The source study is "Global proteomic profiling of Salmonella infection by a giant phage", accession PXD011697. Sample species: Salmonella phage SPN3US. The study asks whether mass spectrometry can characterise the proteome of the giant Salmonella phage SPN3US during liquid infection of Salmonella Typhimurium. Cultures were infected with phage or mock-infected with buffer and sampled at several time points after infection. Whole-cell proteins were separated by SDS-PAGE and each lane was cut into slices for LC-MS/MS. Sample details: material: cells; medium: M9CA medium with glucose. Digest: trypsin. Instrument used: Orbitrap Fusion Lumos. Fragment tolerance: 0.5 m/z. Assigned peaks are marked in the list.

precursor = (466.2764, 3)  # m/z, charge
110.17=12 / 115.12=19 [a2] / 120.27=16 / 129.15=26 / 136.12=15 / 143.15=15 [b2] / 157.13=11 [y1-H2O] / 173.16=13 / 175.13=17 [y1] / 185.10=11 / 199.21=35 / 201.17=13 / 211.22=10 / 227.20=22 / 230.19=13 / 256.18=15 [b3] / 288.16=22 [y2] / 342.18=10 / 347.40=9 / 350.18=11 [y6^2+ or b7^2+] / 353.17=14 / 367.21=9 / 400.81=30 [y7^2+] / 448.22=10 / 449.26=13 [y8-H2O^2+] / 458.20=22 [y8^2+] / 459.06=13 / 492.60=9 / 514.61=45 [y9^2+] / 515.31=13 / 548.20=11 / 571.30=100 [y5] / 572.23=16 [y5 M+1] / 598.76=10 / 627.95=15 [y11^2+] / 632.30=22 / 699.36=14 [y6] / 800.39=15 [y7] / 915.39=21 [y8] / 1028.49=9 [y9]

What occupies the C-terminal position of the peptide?
R, that is, arginine.

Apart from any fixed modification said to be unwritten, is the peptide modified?
No, there is none to report.

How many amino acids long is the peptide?
Peptide length = 13 residues.

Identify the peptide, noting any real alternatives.
1. AAILLDTKGPEIR (99%)